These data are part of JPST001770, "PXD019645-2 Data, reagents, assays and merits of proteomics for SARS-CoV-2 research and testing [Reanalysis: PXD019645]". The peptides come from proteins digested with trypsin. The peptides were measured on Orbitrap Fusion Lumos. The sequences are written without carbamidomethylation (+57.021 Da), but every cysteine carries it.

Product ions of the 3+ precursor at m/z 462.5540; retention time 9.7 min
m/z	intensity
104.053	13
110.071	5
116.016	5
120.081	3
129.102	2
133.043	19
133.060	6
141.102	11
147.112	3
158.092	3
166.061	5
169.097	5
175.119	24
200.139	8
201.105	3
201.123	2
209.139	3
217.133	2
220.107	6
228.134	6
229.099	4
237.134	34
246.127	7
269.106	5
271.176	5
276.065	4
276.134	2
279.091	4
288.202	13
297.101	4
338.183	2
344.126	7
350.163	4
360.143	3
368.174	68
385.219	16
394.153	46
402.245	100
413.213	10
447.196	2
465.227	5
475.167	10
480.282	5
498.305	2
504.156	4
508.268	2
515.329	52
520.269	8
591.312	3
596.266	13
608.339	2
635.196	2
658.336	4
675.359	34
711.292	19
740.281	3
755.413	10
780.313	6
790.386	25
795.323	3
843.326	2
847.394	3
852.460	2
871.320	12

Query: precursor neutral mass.
It comes to 1384.640 Da, via (m/z − 1.00728) × 3.

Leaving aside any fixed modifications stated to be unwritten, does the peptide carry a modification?
No, none to report.

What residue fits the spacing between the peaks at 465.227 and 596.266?
Between the peaks lies a gap of 131.039, matching methionine (M), for which the residue mass is 131.040.

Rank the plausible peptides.
VHMPMDCINIR
Conf.: 99%
Other candidates: nothing close

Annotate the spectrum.
104.053 -> M immonium, 110.071 -> H immonium, 133.043 -> C(cam) immonium, 158.092 -> y1-NH3, 175.119 -> y1, 200.139 -> IN-CO internal, 201.105 -> MP-CO internal, 209.139 -> a2, 228.134 -> IN internal, 229.099 -> MP internal, 237.134 -> b2, 269.106 -> HM internal, 271.176 -> y2-NH3, 276.065 -> DC internal, 288.202 -> y2, 338.183 -> y5++, 344.126 -> PMD internal, 350.163 -> b3-H2O, 360.143 -> MPM internal, 368.174 -> b3, 385.219 -> y3-NH3, 402.245 -> y3, 465.227 -> b4, 475.167 -> MPMD internal, 498.305 -> y4-NH3, 504.156 -> PMDC internal, 515.329 -> y4, 596.266 -> b5, 658.336 -> y5-NH3, 675.359 -> y5, 711.292 -> b6, 790.386 -> y6, 843.326 -> a7, 871.320 -> b7

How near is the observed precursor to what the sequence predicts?
We calculate m/z 462.5544, so the error is -0.9 ppm.